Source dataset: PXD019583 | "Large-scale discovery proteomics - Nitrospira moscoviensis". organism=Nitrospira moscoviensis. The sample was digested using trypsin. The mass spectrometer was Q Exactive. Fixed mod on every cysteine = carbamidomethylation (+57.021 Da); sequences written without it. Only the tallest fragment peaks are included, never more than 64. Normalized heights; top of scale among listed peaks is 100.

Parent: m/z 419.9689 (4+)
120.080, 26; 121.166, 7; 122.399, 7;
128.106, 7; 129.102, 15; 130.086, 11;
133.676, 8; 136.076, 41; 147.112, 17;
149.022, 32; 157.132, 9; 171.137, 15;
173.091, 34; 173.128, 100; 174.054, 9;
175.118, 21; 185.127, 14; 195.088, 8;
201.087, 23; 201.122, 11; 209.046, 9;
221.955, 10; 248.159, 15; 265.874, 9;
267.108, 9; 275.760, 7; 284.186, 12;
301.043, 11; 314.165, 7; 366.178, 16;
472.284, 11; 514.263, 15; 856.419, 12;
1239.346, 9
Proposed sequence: SLAEALVHGGIDHETK [90%]
Modified residues: none
Intensity explained: 37%
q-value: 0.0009
Protein: CTP synthase (pyrG, A0A0K2GFH0)
Residues: 306-321
Precursor neutral mass: 1675.846 Da
Peak identities: 129.10 -> y1-H2O, 130.09 -> y1-NH3, 147.11 -> y1, 173.13 -> a2, 201.12 -> b2, 248.16 -> y2, 366.18 -> internal-IDH, 514.26 -> y4, 856.42 -> y8